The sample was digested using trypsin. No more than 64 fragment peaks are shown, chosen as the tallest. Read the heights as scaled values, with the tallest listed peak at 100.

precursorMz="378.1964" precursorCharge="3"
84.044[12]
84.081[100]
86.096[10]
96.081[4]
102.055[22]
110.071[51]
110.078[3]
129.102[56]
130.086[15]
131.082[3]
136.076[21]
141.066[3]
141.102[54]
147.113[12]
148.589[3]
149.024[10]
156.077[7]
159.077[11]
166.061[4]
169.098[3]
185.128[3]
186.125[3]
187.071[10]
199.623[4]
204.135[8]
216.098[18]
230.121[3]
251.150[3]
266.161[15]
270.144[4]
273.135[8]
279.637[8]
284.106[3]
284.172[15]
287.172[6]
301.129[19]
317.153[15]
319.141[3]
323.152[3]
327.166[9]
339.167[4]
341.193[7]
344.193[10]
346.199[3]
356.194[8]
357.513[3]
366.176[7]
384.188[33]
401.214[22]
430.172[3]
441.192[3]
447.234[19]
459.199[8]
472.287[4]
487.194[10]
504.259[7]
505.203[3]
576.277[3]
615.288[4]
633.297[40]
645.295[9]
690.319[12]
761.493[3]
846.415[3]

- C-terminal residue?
  Lysine (K)

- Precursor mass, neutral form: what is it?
  1131.567 Da, i.e. (m/z − 1.00728) × 3.

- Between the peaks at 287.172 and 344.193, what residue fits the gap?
  Peak-to-peak difference 57.021; matches glycine (G), residue mass 57.021.

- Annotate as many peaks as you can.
  y1 +K (147.113), y2 +H (284.172), y3 +Y (447.234), y4 +E (576.277), y5 +G (633.297), y5^2 (317.153), y8 +GGV (846.415), b1 +(+57.02)-K (186.125), b2 +T (287.172), b3 +G (344.193), b4 +G (401.214), y1-H2O (129.102), y1-NH3 (130.086), y2-H2O (266.161), y4-H2O^2 (279.637), y5-H2O (615.288), b2-NH3 (270.144), b3-NH3 (327.166), b4-NH3 (384.188), TGG internal (216.098), EYH internal (430.172), GEYH internal (487.194), imm E-H2O (84.044), imm K-NH3 (84.081), imm E (102.055), imm H (110.071), imm Y (136.076)

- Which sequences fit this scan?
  {"(+57.02)-KTGGVGEYHK": "good, 85%"}